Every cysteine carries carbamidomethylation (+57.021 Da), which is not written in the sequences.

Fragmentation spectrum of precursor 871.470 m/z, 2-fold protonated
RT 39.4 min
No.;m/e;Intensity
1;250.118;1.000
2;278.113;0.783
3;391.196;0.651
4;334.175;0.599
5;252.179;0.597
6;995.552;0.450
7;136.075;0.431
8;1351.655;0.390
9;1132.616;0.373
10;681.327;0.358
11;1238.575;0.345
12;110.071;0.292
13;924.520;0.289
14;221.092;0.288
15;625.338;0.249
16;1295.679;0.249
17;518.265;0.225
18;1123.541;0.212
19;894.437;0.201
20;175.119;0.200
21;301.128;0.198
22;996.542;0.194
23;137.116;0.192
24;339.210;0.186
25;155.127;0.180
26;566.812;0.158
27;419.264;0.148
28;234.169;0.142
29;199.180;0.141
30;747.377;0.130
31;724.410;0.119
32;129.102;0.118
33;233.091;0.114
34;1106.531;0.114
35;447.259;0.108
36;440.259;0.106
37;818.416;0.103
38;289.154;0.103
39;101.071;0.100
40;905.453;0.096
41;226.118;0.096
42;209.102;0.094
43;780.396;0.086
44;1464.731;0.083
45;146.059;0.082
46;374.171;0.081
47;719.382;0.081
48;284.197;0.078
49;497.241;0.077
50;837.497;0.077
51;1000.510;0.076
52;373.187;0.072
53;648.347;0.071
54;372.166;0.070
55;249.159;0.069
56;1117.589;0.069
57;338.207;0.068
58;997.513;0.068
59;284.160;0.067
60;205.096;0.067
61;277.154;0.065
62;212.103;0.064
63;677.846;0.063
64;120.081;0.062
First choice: YGLIYHASLVGQTSPK[Label:13C(6)15N(2)] (0.99)
Molecular formula: C74[13C]6H124N18[15N]2O23
Theoretical neutral mass: 1740.9290 Da
Matched intensity: 51%
Bond coverage: 13 of 15
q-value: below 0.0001
Protein: Nucleolar protein 58 (NOP58, Q9Y2X3)
Location: 338-353
Protein's organism: Homo sapiens
Observed mass: 1740.925 Da
Residues the ladder does not order: Y1-G2, G11-Q12
Fragment annotation: 101.071 imm Q | 110.071 imm H | 136.075 imm Y | 137.116 y1-H2O | 155.127 y1 | 209.102 int(HA) | 221.092 b2 | 234.169 y2-H2O | 249.159 int(IY-CO) | 252.179 y2 | 277.154 int(IY) | 284.197 int(GLI) | 301.128 int(YH) | 334.175 b3 | 339.210 y3 | 372.166 int(YHA) | 419.264 a4 | 440.259 y4 | 447.259 b4 | 566.812 y11 2+ | 625.338 y6 | 648.347 y12 2+ | 719.382 a6 | 724.410 y7 | 747.377 b6 | 818.416 b7 | 837.497 y8 | 905.453 b8 | 924.520 y9 | 995.552 y10 | 1117.589 b10 | 1132.616 y11 | 1295.679 y12

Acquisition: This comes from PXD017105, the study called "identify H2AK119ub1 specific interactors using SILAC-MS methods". The material is from Homo sapiens. Experimental condition: strain: HEK293T; material: nuclear extract pull-down; extract: mononucleosome pull-down, in-gel digest; bait: H2AK119ub1 mononucleosome and unmodified H2A mononucleosome mixed. The peptides result from digestion with trypsin. Tandem mass spectra were obtained on Q Exactive by means of HCD fragmentation.